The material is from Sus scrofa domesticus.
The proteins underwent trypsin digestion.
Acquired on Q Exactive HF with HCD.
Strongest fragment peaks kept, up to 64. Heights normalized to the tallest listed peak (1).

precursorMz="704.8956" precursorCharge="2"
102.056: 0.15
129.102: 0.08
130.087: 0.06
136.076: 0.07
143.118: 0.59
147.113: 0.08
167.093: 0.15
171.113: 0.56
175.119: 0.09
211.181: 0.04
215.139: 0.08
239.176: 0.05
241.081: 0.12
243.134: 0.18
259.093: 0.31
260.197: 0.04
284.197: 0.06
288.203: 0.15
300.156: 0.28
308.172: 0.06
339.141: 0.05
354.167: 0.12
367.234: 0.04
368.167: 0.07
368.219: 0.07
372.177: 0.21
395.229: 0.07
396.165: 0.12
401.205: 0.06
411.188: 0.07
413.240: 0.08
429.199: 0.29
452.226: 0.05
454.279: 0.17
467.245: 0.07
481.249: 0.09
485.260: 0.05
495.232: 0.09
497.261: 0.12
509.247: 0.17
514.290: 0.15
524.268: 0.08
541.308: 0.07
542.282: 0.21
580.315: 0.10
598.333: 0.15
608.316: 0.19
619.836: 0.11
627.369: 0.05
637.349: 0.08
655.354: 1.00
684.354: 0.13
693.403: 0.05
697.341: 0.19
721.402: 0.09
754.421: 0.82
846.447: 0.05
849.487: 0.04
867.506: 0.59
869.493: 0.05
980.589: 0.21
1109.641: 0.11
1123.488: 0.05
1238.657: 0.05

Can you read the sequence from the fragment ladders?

Converting the precursor at m/z 704.8956 (2+) to neutral mass gives 1407.777 Da.

From the C-terminus, the y series, with water plus one proton (19.018) as its origin:
y1 147.113: +128.095 = K
y2 260.197: +113.084 = L/I
y3 454.279: +194.082 = H(+57.02)
y4 541.308: +87.029 = S
y5 598.333: +57.025 = G
y? 867.506: +269.173 = a gap that could be L/I + R
y? 980.589: +113.083 = L/I
y? 1109.641: +129.052 = E
What remains between the final y ion and the whole peptide (MH+)? 299.14 = residues left unassigned

b ladder from the N-terminus, baseline proton = 1.007:
b2 171.113: +170.106 = a gap that could be A + V, or G + L/I
b3 300.156: +129.043 = E
b4 429.199: +129.043 = E
b5 542.282: +113.083 = L/I
b7 754.421: +212.139 = a gap that could be L/I + V

Given the precursor mass, the b ion at 754.421 and the y ion at 598.333 break bonds that are 57.04 apart: G

Result: <gap 170.106>EEL<gap 212.139>GGSH[Carbamidomethyl]LK, incomplete where a mass is shown. I and L are not distinguished.

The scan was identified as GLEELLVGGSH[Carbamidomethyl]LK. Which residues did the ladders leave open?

- GL: calculated 170.106, observed 170.106
- LV: calculated 212.152, observed 212.139
Calculated mass 1407.772 Da; observed 1407.777 Da.

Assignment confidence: probable
Peak labels: 754.421 [b7] | 143.118 [a2] | 867.506 [y8] | 171.113 [b2] | 259.093 [EE internal] | 429.199 [b4] | 300.156 [b3] | 542.282 [b5] | 980.589 [y9] | 372.177 [LEE internal] | 243.134 [LE internal] | 454.279 [y3] | 514.290 [a5] | 102.056 [imm E] | 598.333 [y5] | 241.081 [EE-18 internal] | 354.167 [LEE-18 internal] | 396.165 [GGSH[Carbamidomethyl] internal] | 1109.641 [y10] | 619.836 [y11(2+)] | 580.315 [y5-18] | 129.102 [y1-18] | 637.349 [b6-18] | 147.113 [y1] | 215.139 [LE-28 internal] | 524.268 [b5-18] | 411.188 [b4-18] | 541.308 [y4] | 308.172 [H[Carbamidomethyl]L internal] | 401.205 [a4] | 130.087 [y1-17] | 452.226 [GSH[Carbamidomethyl]L internal] | 1238.657 [y11] | 339.141 [GSH[Carbamidomethyl] internal] | 485.260 [LEEL internal] | 849.487 [y8-18] | 260.197 [y2]